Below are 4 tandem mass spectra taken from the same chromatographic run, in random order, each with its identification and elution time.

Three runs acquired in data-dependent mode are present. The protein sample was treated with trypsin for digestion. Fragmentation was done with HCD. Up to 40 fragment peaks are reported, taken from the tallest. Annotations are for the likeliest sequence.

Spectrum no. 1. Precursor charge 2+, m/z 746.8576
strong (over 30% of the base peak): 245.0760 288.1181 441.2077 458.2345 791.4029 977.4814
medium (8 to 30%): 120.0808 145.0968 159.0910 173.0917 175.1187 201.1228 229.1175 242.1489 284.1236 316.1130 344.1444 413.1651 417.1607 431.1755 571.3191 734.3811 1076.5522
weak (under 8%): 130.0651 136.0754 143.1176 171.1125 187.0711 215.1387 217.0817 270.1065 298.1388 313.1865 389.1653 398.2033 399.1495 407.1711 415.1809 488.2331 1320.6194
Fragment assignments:
175.1187: y1
458.2345: y4
571.3191: y5
734.3811: y6
791.4029: y7
977.4814: y8
1076.5522: y9
1320.6194: y11
173.0917: b2
288.1181: b3
417.1607: b4
441.2077: y4-NH3
270.1065: b3-H2O
399.1495: b4-H2O
145.0968: a2
389.1653: a4
187.0711: int. AD
201.1228: int. EV-CO
217.0817: int. DE-CO
229.1175: int. EV
245.0760: int. DE
284.1236: int. PGE
316.1130: int. ADE
344.1444: int. DEV
407.1711: int. WGY
415.1809: int. ADEV
136.0754: imm Y
159.0910: imm W
Assignment: TADEVWGYLPGER
Confidence: very high, 99%
Recorded at 25.6 min

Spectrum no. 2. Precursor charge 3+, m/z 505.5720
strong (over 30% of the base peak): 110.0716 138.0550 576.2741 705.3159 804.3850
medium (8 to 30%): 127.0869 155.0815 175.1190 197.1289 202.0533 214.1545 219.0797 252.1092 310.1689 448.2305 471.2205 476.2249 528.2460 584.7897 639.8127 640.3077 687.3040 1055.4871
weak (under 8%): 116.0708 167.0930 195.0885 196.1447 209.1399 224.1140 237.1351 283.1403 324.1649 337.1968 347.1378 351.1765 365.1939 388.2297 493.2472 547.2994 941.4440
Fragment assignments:
175.1190: y1
576.2741: y5
705.3159: y6
804.3850: y7
941.4440: y8
471.2205: y8^2
1055.4871: y10
528.2460: y10^2
584.7897: y11^2
219.0797: b2
347.1378: b3
687.3040: y6-H2O
639.8127: y12-H2O^2
640.3077: y12-NH3^2
155.0815: b2-CH4SO
283.1403: b3-CH4SO
167.0930: int. GH-CO
195.0885: int. GH
209.1399: int. HV-CO
237.1351: int. HV
252.1092: int. GGH
351.1765: int. GGHV
365.1939: int. LGGH
110.0716: imm H
Assignment: AM[Oxidation]QLGGHVEASNER
Confidence: very high, 99%
Recorded at 12.9 min

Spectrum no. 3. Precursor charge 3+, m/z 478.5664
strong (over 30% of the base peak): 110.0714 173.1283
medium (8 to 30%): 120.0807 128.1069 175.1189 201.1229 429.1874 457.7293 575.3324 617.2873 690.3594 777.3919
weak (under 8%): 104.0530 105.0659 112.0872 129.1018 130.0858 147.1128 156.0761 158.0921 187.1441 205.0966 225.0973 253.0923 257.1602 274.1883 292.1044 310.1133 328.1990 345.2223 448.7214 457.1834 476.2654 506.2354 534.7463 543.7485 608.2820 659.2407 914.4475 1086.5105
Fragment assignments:
175.1189: y1
274.1883: y2
345.2223: y3
476.2654: y4
575.3324: y5
690.3594: y6
777.3919: y7
914.4475: y8
457.7293: y8^2
543.7485: y10^2
617.2873: y11^2
201.1229: b2
158.0921: y1-NH3
257.1602: y2-NH3
328.1990: y3-NH3
448.7214: y8-H2O^2
506.2354: y9-H2O^2
534.7463: y10-H2O^2
608.2820: y11-H2O^2
173.1283: a2
205.0966: int. FG
225.0973: int. HS
253.0923: int. DH
310.1133: int. GDH
457.1834: int. FGDH
104.0530: imm M
110.0714: imm H
112.0872: imm R-NH3
120.0807: imm F
Assignment: SIFGDHSDVMAVR
Confidence: very high, 99%
Recorded at 21.4 min

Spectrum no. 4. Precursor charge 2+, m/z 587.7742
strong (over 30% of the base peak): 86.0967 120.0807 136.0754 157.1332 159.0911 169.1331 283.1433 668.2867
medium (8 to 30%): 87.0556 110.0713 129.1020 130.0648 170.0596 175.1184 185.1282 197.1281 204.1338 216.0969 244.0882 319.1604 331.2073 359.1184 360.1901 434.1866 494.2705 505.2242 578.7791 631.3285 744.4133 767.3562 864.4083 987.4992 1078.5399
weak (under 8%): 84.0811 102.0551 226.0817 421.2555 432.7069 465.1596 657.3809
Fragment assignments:
204.1338: y2
319.1604: y3
434.1866: y4
505.2242: y5
668.2867: y6
767.3562: y7
864.4083: y8
432.7069: y8^2
129.1020: y1-H2O
283.1433: a2
169.1331: int. PV-CO
197.1281: int. PV
359.1184: int. AN[Deamidated]DG
360.1901: int. PVY
465.1596: int. YAN[Deamidated]D
84.0811: imm K-NH3
120.0807: imm F
136.0754: imm Y
Assignment: YFPVYAN[Deamidated]DGK
Confidence: very high, 99%
Recorded at 20.2 min